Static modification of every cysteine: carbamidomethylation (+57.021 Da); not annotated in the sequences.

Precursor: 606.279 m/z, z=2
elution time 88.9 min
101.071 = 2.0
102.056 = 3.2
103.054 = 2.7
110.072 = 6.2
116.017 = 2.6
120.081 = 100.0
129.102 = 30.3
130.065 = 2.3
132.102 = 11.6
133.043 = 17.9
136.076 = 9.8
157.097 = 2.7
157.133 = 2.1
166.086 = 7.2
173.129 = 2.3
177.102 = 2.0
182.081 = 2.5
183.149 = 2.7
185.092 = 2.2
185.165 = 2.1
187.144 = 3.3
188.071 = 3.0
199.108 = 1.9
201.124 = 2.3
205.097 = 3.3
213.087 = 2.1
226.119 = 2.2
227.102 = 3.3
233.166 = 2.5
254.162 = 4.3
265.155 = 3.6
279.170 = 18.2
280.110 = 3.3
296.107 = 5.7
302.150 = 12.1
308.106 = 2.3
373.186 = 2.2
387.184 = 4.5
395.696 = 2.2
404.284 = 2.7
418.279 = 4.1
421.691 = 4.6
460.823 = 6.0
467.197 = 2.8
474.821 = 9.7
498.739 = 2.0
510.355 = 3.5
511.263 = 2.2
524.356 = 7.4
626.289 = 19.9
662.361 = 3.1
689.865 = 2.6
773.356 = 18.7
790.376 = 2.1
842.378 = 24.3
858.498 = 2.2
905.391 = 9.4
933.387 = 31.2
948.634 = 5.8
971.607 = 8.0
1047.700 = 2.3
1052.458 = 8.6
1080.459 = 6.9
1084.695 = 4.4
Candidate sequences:
1) RPQEDFCFL (99%)
Modifications: only the fixed ones
Molecular formula: C54H78N14O16S
Theoretical neutral mass: 1210.5441 Da
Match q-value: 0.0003
Protein: Zinc finger CCCH-type antiviral protein 1 (ZC3HAV1, Q7Z2W4)
Protein positions: 715-723
Protein's organism: Homo sapiens
Precursor neutral mass: 1210.543 Da
Order not fixed by the main ion series: R1-P2, Q3-E4
Peak annotations: 101.071 (immonium Q), 102.056 (immonium E), 120.081 (immonium F), 132.102 (y1), 133.043 (immonium C(cam)), 226.119 (int PQ), 254.162 (b2), 279.170 (y2), 280.110 (int FC-CO), 308.106 (int FC), 387.184 (b6^2), 467.197 (b7^2), 511.263 (b4), 626.289 (b5), 773.356 (b6), 905.391 (a7), 933.387 (b7), 1052.458 (a8), 1080.459 (b8)

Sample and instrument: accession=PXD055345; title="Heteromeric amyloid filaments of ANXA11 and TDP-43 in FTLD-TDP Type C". The sample material stems from Homo sapiens. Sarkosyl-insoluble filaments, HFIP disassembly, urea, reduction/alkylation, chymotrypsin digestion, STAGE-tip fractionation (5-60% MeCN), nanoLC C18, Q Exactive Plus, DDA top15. Sample conditions: material: prefrontal cortex, sarkosyl-insoluble filament extract; clinical group: FTLD-TDP type C; extract: sarkosyl-insoluble, chymotrypsin digest; fraction: 3. Digest: chymotrypsin. The fragmentation method was HCD, and the measurements were made on Q Exactive Plus.